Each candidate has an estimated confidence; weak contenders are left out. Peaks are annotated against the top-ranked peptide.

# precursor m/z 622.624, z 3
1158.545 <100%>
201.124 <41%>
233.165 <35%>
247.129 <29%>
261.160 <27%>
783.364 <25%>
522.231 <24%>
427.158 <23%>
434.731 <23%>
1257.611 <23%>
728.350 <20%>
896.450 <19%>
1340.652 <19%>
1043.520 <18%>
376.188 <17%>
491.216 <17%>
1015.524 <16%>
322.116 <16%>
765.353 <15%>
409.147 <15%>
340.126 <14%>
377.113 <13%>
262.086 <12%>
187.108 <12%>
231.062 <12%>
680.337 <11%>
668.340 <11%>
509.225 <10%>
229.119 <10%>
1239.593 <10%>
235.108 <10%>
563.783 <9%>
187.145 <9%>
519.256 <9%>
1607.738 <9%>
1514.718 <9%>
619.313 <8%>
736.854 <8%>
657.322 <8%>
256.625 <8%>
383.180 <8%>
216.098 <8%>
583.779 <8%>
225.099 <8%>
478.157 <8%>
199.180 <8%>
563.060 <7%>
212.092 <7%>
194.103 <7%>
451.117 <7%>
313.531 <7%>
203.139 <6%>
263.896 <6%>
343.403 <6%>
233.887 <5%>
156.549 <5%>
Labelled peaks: 247.13 -> y2 +DL; 340.13 -> b3 +DSH; 427.16 -> b4 +S; 668.34 -> b6 +LK; 783.36 -> b7 +D; 896.45 -> b8 +I; 1043.52 -> b9 +F; 1158.55 -> b10 +D; 1257.61 -> b11 +V; 736.85 -> b13++ +TN; 229.12 -> y2-H2O; 322.12 -> b3-H2O; 409.15 -> b4-H2O; 522.23 -> b5-H2O; 765.35 -> b7-H2O; 383.18 -> b7-H2O++; 1239.59 -> b11-H2O; 1340.65 -> b12-H2O; 1015.52 -> a9; 201.12 -> internal SL; 216.10 -> internal TN; 225.10 -> internal SH; 233.17 -> internal IF-CO; 261.16 -> internal IF; 262.09 -> internal NM[+15.9949]; 376.19 -> internal DIF; 377.11 -> internal NM[+15.9949]D; 491.22 -> internal DIFD
Rank 1: DSHSLKDIFDVTNM[+15.9949]DL
Estimated confidence: high
Next best: none close
PTMs: oxidation on M14
Elemental formula: C79H124N20O30S
Bonds covered: 10 of 15
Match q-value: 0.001
Protein: ATP-dependent RNA helicase (B0511.6, O61815)
Location: 480-495

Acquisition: Species: Caenorhabditis elegans. The sample: strain: syp-4::ha(ie29); gfp::cosa-1(meIs8); genotype: HA-tagged SYP-4, GFP-tagged COSA-1; material: meiotic nuclei from germline; time: young adult (48 hours after L1); medium: peptone-enriched nematode growth medium with E. coli OP50; treatment: bait: anti-HA antibody (SYP-4::HA); extract: anti-HA immunoprecipitation, in-gel digestion. Digestion protease: chymotrypsin.